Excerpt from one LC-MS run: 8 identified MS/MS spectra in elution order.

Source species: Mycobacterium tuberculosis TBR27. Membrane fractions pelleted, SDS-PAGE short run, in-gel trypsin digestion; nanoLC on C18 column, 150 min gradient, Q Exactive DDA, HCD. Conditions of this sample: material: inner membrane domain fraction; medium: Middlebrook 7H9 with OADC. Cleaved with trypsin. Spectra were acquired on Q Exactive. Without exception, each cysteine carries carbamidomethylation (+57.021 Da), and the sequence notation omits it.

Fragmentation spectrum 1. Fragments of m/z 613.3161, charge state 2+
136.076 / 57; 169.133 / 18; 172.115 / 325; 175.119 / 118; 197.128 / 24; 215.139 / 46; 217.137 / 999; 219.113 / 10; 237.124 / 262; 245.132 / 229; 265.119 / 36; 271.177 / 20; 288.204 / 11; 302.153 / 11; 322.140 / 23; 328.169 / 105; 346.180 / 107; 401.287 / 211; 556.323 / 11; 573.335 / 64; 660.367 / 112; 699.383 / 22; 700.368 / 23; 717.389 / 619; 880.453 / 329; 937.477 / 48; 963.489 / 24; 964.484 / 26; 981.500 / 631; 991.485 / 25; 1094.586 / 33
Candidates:
1. MITYGSGDLLR | very high
Fragment assignments: [(175.12, "y1"), (288.20, "y2"), (401.29, "y3"), (573.34, "y5"), (660.37, "y6"), (717.39, "y7"), (880.45, "y8"), (981.50, "y9"), (1094.59, "y10"), (245.13, "b2"), (346.18, "b3"), (271.18, "y2-17"), (699.38, "y7-18"), (700.37, "y7-17"), (963.49, "y9-18"), (328.17, "b3-18"), (217.14, "a2"), (197.13, "int. IT-18"), (215.14, "int. IT"), (237.12, "int. TY-28"), (265.12, "int. TY"), (322.14, "int. TYG"), (136.08, "immonium Y"), (964.48, "y9-18 iso1")]

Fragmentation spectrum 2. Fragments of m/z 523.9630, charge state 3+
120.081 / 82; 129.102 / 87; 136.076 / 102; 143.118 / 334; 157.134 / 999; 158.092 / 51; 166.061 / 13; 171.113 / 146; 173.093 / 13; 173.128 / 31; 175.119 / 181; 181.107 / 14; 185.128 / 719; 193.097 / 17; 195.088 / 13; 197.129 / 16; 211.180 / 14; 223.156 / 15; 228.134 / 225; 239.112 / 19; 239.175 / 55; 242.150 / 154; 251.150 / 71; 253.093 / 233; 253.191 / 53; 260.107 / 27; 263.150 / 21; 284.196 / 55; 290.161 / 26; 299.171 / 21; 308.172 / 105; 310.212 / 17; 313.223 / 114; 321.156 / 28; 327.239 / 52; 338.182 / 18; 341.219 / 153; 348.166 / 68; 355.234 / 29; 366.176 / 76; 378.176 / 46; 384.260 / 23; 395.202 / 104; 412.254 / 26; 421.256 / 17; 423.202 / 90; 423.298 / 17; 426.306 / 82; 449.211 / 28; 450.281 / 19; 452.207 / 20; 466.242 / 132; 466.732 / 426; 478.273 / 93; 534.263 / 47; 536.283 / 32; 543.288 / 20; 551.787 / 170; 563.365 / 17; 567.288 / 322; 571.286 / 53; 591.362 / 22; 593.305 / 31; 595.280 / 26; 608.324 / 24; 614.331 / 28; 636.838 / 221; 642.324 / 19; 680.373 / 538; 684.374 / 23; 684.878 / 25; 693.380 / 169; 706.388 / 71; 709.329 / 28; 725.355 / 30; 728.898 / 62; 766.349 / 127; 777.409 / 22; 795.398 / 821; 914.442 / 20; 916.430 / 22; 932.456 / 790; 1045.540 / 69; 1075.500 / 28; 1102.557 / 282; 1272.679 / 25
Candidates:
1. LALGIGIHDITAGYR | very high
Fragment assignments: [(175.12, "y1"), (338.18, "y2"), (395.20, "y3"), (466.24, "y4"), (567.29, "y5"), (680.37, "y6"), (795.40, "y7"), (932.46, "y8"), (466.73, "y8^2+"), (1045.54, "y9"), (1102.56, "y10"), (551.79, "y10^2+"), (608.32, "y11^2+"), (1272.68, "y12"), (636.84, "y12^2+"), (693.38, "y13^2+"), (728.90, "y14^2+"), (185.13, "b2"), (355.23, "b4"), (158.09, "y1-17"), (321.16, "y2-17"), (378.18, "y3-17"), (449.21, "y4-17"), (914.44, "y8-18"), (684.37, "y13-18^2+"), (157.13, "a2"), (327.24, "a4"), (143.12, "int. LG-28"), (171.11, "int. LG"), (173.09, "int. TA"), (223.16, "int. IH-28"), (228.13, "int. GIG"), (242.15, "int. ALG"), (251.15, "int. IH"), (253.09, "int. HD"), (284.20, "int. LGI"), (308.17, "int. GIH"), (341.22, "int. LGIG"), (366.18, "int. IHD"), (421.26, "int. IGIH"), (423.20, "int. GIHD"), (136.08, "immonium Y"), (684.88, "y13-18^2+ iso1")]
Further peaks fit a co-eluting peptide: IDRGEATVGVIHFFATHGTSMTNR (5+), giving b5 571.29, b6 642.32, y6 709.33, y7 766.35, y10 1075.50

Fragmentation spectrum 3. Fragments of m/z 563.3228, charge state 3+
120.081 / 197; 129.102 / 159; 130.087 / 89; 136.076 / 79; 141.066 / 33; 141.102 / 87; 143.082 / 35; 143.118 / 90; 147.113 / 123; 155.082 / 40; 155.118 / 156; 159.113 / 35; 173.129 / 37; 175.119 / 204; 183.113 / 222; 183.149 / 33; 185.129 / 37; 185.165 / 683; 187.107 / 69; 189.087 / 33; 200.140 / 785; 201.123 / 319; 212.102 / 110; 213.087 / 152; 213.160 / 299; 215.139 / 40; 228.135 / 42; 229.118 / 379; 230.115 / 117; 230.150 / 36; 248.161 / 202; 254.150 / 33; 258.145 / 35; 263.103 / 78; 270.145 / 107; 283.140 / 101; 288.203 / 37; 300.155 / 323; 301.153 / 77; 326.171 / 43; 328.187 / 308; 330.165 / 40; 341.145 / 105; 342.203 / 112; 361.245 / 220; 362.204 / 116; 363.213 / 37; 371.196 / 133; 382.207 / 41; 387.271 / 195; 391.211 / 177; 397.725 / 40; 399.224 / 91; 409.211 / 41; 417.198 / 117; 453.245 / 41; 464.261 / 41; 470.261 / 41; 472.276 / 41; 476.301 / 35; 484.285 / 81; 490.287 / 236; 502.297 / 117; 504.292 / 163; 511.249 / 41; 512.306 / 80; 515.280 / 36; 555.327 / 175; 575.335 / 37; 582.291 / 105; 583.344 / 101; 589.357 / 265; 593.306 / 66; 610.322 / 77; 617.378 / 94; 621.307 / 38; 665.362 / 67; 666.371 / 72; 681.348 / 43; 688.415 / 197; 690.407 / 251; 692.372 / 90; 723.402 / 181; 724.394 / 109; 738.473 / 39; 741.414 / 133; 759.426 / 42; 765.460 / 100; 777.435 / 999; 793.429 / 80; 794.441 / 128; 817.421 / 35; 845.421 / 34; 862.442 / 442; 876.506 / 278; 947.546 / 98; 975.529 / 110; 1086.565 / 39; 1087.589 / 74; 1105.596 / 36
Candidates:
1. VLDLAAGTAVSTVELTK | very high
Fragment assignments: [(147.11, "y1"), (248.16, "y2"), (361.25, "y3"), (490.29, "y4"), (589.36, "y5"), (690.41, "y6"), (777.44, "y7"), (876.51, "y8"), (947.55, "y9"), (213.16, "b2"), (328.19, "b3"), (512.31, "b5"), (583.34, "b6"), (741.41, "b8"), (129.10, "y1-18"), (130.09, "y1-17"), (230.15, "y2-18"), (472.28, "y4-18"), (759.43, "y7-18"), (1087.59, "y11-18"), (723.40, "b8-18"), (794.44, "b9-18"), (185.17, "a2"), (212.10, "int. AGT-18"), (230.12, "int. AGT"), (258.15, "int. AVS"), (300.16, "int. DLA"), (301.15, "int. AAGT"), (330.17, "int. TVE"), (342.20, "int. LDL"), (371.20, "int. DLAA"), (417.20, "int. STVE"), (724.39, "b8-18 iso1")]

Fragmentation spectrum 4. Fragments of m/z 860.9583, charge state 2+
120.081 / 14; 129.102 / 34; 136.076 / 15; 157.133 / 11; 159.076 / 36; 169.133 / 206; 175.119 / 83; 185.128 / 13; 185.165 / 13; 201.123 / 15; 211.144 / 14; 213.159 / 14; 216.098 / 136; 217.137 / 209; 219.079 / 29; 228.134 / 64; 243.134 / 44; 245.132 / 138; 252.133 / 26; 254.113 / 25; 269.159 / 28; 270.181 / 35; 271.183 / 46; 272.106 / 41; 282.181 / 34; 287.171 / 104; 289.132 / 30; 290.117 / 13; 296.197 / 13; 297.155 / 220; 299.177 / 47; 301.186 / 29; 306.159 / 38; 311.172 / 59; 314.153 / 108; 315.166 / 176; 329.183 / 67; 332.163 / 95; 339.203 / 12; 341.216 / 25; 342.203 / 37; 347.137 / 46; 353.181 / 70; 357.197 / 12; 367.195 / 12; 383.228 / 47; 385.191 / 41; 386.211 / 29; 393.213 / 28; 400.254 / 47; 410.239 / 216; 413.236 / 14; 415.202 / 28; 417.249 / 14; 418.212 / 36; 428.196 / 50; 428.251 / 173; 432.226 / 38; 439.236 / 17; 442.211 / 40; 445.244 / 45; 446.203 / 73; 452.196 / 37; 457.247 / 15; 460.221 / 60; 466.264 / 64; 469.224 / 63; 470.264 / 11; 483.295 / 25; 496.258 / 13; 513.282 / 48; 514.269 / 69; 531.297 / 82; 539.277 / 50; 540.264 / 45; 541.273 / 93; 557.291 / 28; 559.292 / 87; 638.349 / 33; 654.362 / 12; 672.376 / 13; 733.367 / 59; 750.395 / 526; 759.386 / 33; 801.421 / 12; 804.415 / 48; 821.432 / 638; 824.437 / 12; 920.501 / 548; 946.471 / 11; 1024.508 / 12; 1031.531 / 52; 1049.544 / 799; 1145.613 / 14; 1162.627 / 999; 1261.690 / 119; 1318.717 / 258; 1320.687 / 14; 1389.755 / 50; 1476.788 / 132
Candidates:
1. LMSAGVIEVAPLAYMR | very high
Fragment assignments: [(175.12, "y1"), (306.16, "y2"), (469.22, "y3"), (540.26, "y4"), (750.40, "y6"), (821.43, "y7"), (920.50, "y8"), (1049.54, "y9"), (1162.63, "y10"), (1261.69, "y11"), (1318.72, "y12"), (1389.76, "y13"), (1476.79, "y14"), (804.42, "y15^2+"), (245.13, "b2"), (332.16, "b3"), (460.22, "b5"), (559.29, "b6"), (672.38, "b7"), (801.42, "b8"), (289.13, "y2-17"), (452.20, "y3-17"), (733.37, "y6-17"), (1031.53, "y9-18"), (314.15, "b3-18"), (385.19, "b4-18"), (442.21, "b5-18"), (654.36, "b7-18"), (217.14, "a2"), (432.23, "a5"), (531.30, "a6"), (157.13, "int. LA-28"), (159.08, "int. SA"), (185.13, "int. LA"), (185.17, "int. VI-28"), (211.14, "int. PL"), (213.16, "int. VI"), (216.10, "int. SAG"), (219.08, "int. MS"), (228.13, "int. AGV"), (243.13, "int. IE"), (270.18, "int. GVI"), (272.11, "int. MSA-18"), (282.18, "int. APL"), (290.12, "int. MSA"), (315.17, "int. SAGV"), (341.22, "int. AGVI"), (342.20, "int. VIE"), (347.14, "int. MSAG"), (413.24, "int. IEVA"), (445.24, "int. PLAY"), (136.08, "immonium Y")]

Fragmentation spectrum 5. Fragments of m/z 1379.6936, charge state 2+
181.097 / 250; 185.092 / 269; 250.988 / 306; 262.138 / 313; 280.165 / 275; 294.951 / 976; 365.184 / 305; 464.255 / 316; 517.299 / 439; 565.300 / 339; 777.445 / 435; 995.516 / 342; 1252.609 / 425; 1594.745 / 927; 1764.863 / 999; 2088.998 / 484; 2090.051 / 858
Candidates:
1. PSPTVTSPQVAVNDIGSSEDFLAAIDK | high
Fragment assignments: [(262.14, "y2"), (517.30, "y5"), (777.45, "y7"), (1252.61, "y12"), (1594.75, "y15"), (1764.86, "y17"), (2089.00, "y20"), (185.09, "b2"), (365.18, "b4-18"), (464.26, "b5-18"), (565.30, "b6-18")]

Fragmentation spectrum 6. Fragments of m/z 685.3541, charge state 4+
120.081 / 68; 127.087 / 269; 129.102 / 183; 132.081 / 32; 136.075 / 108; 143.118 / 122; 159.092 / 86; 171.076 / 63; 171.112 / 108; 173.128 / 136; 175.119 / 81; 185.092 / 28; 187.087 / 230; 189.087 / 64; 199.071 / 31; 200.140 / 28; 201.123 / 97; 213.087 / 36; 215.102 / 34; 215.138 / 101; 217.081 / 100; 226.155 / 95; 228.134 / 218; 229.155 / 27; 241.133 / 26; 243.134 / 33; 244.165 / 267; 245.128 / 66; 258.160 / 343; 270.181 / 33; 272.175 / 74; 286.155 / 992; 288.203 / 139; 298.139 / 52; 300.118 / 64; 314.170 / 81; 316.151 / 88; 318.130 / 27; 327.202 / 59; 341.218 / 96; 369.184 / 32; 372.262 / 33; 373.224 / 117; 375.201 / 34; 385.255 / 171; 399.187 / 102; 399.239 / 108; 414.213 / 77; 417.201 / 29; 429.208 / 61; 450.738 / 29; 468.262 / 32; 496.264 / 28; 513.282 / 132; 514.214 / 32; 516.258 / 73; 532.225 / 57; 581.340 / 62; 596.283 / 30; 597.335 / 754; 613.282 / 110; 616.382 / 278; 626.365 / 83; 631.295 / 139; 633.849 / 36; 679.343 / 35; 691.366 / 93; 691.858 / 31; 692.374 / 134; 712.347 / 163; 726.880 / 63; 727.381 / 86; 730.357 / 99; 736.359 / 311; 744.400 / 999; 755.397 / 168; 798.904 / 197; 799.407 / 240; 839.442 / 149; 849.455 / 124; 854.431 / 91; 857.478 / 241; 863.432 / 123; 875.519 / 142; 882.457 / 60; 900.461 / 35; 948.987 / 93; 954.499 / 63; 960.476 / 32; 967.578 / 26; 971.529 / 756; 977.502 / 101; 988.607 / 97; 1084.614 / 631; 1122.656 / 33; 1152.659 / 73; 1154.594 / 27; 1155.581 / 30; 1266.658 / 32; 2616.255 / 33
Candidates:
1. TDTVDVVLGLESGADDYIMKPFKPK | very high
Fragment assignments: [(244.17, "y2"), (372.26, "y3"), (616.38, "y5"), (875.52, "y7"), (988.61, "y8"), (633.85, "y10^2+"), (691.37, "y11^2+"), (726.88, "y12^2+"), (755.40, "y13^2+"), (798.90, "y14^2+"), (863.43, "y15^2+"), (217.08, "b2"), (318.13, "b3"), (417.20, "b4"), (532.23, "b5"), (631.30, "b6"), (730.36, "b7"), (900.46, "b9"), (129.10, "y1-18"), (226.16, "y2-18"), (854.43, "y15-18^2+"), (199.07, "b2-18"), (300.12, "b3-18"), (399.19, "b4-18"), (514.21, "b5-18"), (613.28, "b6-18"), (712.35, "b7-18"), (882.46, "b9-18"), (189.09, "a2"), (270.18, "int. VLG"), (298.14, "int. DTV-18"), (314.17, "int. VDV"), (316.15, "int. DTV"), (373.22, "int. IMK"), (120.08, "immonium F"), (136.08, "immonium Y"), (691.86, "y11^2+ iso1"), (727.38, "y12^2+ iso1"), (799.41, "y14^2+ iso1")]

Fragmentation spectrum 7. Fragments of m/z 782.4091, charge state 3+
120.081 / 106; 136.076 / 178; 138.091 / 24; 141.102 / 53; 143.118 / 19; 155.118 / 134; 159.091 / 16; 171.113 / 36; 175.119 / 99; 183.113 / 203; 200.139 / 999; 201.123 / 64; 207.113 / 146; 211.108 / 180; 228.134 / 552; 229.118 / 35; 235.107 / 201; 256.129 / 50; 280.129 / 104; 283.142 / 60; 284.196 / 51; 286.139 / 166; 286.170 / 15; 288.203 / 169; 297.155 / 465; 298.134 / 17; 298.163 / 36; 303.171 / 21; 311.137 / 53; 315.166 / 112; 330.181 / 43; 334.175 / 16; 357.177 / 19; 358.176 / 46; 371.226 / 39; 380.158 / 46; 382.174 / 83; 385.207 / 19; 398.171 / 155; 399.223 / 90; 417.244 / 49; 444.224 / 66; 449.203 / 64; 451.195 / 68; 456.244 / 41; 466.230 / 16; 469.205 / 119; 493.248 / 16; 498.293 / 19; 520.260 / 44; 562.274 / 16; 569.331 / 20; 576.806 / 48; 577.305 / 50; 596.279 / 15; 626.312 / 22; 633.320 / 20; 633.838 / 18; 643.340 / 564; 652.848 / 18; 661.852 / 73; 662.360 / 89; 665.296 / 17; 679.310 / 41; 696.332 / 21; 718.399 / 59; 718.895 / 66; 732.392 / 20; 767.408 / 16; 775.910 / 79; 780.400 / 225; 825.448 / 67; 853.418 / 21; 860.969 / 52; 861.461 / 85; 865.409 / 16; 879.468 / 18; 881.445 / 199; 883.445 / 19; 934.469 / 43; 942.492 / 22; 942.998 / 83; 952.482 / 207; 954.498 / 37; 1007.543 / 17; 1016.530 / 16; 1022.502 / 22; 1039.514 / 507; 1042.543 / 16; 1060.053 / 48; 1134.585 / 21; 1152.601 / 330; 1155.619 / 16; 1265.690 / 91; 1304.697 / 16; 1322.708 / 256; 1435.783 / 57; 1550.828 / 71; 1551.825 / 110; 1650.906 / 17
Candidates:
1. NLSFYAVDLGLLSATHPEELR | very high
Fragment assignments: [(175.12, "y1"), (288.20, "y2"), (417.24, "y3"), (643.34, "y5"), (780.40, "y6"), (881.45, "y7"), (952.48, "y8"), (1039.51, "y9"), (520.26, "y9^2+"), (1152.60, "y10"), (576.81, "y10^2+"), (1265.69, "y11"), (1322.71, "y12"), (661.85, "y12^2+"), (1435.78, "y13"), (718.40, "y13^2+"), (1550.83, "y14"), (775.91, "y14^2+"), (825.45, "y15^2+"), (860.97, "y16^2+"), (942.49, "y17^2+"), (228.13, "b2"), (315.17, "b3"), (696.33, "b6"), (626.31, "y5-17"), (934.47, "y8-18"), (1022.50, "y9-17"), (1134.59, "y10-18"), (1304.70, "y12-18"), (652.85, "y12-18^2+"), (767.41, "y14-17^2+"), (211.11, "b2-17"), (297.16, "b3-18"), (298.13, "b3-17"), (444.22, "b4-18"), (679.31, "b6-17"), (200.14, "a2"), (143.12, "int. AV-28"), (171.11, "int. AV"), (183.11, "int. LS-18"), (201.12, "int. LS"), (207.11, "int. SF-28"), (229.12, "int. DL"), (235.11, "int. SF"), (283.14, "int. FY-28"), (284.20, "int. LGL"), (286.14, "int. AVD"), (311.14, "int. FY"), (334.18, "int. YAV"), (371.23, "int. GLLS"), (380.16, "int. SFY-18"), (382.17, "int. FYA"), (385.21, "int. VDLG"), (398.17, "int. SFY"), (399.22, "int. AVDL"), (449.20, "int. YAVD"), (469.21, "int. SFYA"), (120.08, "immonium F"), (136.08, "immonium Y"), (298.16, "b3-18 iso1"), (577.31, "y10^2+ iso1"), (662.36, "y12^2+ iso1"), (718.90, "y13^2+ iso1"), (861.46, "y16^2+ iso1"), (1551.83, "y14 iso1")]

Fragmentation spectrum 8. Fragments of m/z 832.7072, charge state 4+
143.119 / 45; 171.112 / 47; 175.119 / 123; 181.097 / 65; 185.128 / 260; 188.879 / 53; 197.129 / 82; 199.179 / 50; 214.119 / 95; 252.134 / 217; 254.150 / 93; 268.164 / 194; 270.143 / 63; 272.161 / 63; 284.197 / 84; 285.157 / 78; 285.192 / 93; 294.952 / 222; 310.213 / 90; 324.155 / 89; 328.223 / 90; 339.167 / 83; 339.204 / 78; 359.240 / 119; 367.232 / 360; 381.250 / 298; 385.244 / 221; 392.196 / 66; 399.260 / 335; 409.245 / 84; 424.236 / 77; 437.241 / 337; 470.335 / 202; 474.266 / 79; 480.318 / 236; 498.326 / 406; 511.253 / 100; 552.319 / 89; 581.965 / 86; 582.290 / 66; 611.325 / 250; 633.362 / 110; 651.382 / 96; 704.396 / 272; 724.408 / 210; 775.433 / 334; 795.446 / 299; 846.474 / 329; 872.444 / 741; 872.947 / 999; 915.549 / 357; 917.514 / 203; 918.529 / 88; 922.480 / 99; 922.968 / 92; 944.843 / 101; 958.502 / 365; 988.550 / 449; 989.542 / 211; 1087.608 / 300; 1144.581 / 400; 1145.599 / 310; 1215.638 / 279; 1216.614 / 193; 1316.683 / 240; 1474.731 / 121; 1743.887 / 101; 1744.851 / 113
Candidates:
1. LAVTLPPELPVAAAAAVPTASATAWYALHDLAR | very high
Fragment assignments: [(175.12, "y1"), (359.24, "y3"), (474.27, "y4"), (611.33, "y5"), (724.41, "y6"), (795.45, "y7"), (958.50, "y8"), (1144.58, "y9"), (1316.68, "y11"), (1474.73, "y13"), (1743.89, "y16"), (872.44, "y16^2+"), (581.97, "y16^3+"), (185.13, "b2"), (284.20, "b3"), (385.24, "b4"), (498.33, "b5"), (367.23, "b4-18"), (480.32, "b5-18"), (470.34, "a5"), (214.12, "int. AAA"), (252.13, "int. PTA-18"), (254.15, "int. AVT-18"), (268.16, "int. PVA"), (270.14, "int. PTA"), (272.16, "int. AVT"), (285.16, "int. AAAA"), (310.21, "int. LPV"), (324.16, "int. PPE"), (339.20, "int. PVAA"), (381.25, "int. LPVA"), (409.25, "int. TLPP"), (437.24, "int. LPPE"), (633.36, "int. PPELPV"), (582.29, "y16^3+ iso1"), (872.95, "y16^2+ iso1"), (1145.60, "y9 iso1")]